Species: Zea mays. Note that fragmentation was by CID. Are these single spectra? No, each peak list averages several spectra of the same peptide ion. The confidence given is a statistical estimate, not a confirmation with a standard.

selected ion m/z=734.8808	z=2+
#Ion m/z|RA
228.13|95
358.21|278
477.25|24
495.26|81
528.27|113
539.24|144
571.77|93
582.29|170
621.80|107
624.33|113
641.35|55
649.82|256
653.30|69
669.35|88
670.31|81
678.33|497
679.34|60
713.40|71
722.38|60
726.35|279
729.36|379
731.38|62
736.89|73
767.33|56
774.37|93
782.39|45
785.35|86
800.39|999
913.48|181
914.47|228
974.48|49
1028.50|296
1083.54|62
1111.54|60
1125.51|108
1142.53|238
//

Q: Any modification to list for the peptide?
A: No modification to report.

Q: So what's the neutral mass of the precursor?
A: 1467.747 Da, from (m/z − 1.00728) × 2.

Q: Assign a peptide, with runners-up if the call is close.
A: IGGVNDIAFSHPNK [almost certain]

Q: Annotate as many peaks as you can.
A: {"358.21": "y3 +PNK", "495.26": "y4 +H", "582.29": "y5 +S", "729.36": "y6 +F", "800.39": "y7 +A", "913.48": "y8 +I", "1028.50": "y9 +D", "1142.53": "y10 +N", "571.77": "y10^2", "649.82": "y12^2 +GV", "678.33": "y13^2 +G", "228.13": "b3 +IGG", "669.35": "b7", "974.48": "b10 +AFS", "1111.54": "b11 +H", "477.25": "y4-H2O", "1125.51": "y10-NH3", "539.24": "b6-NH3", "722.38": "b8-H2O", "653.30": "b13-NH3^2", "641.35": "a7", "1083.54": "a11", "726.35": "parent-NH3^2"}

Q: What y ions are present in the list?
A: y3, y4, y5, y6, y7, y8, y9, y10, y12 and y13.

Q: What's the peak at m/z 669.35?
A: The peak at m/z 669.35 is assigned to b7, which represents the first 7 residues (IGGVNDI), charge 1+.

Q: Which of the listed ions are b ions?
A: b3, b7, b10 and b11.

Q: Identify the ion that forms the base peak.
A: The annotation at m/z 800.39 is y7, which stands for the last 7 residues (AFSHPNK), charge 1+.